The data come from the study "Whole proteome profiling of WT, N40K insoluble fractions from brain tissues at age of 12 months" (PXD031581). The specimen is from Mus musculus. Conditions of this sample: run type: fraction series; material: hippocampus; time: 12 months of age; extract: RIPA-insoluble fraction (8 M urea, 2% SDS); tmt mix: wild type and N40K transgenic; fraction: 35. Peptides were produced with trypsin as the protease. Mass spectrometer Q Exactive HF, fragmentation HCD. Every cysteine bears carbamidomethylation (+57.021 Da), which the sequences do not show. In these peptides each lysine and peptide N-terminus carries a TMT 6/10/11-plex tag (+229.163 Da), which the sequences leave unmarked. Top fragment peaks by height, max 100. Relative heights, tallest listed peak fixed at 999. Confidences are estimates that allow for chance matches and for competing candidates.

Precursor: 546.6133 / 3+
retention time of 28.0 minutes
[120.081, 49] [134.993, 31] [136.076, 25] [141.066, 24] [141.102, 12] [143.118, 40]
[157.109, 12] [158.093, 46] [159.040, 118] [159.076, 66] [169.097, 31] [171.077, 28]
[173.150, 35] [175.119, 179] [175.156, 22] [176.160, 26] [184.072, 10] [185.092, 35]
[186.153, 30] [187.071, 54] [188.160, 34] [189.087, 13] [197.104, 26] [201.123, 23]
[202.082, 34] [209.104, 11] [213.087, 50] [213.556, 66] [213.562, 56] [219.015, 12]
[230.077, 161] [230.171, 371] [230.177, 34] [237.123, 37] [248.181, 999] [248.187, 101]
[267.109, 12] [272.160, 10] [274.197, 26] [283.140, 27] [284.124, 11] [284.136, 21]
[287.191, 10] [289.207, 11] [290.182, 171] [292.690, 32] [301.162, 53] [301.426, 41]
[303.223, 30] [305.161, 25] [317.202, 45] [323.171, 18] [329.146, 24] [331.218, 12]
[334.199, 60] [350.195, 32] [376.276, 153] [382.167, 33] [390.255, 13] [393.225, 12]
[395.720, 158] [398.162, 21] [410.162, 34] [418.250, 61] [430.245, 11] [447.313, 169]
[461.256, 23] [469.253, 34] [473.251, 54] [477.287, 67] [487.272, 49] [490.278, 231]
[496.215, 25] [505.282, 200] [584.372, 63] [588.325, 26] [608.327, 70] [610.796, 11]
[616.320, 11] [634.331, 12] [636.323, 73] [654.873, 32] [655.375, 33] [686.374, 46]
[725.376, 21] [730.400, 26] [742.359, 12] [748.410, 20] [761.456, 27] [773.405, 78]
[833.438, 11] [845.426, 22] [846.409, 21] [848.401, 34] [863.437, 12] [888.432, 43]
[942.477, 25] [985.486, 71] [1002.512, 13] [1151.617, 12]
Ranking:
1. STSMPDSGRPAFR 99%
Formula: C66[13C]4H113N20[15N]O22S; Monoisotopic mass: 1636.8194 Da; Error: -0.8 ppm; Species: Mus musculus; Observed mass: 1636.818 Da
What each peak is:
120.081,F immonium
157.109,y1-H2O
158.093,y1-NH3
175.119,y1
230.171,tag ion
289.207,a1
301.162,int SGR
305.161,y2-NH3
317.202,b1
390.255,a2
393.225,y3
395.720,y7^2
418.250,b2
473.251,y4-NH3
477.287,a3
487.272,b3-H2O
490.278,y4
505.282,b3
608.327,a4
610.796,y11^2
636.323,b4
686.374,y6-NH3
773.405,y7-NH3
848.401,b6
888.432,y8-NH3
985.486,y9-NH3
1002.512,y9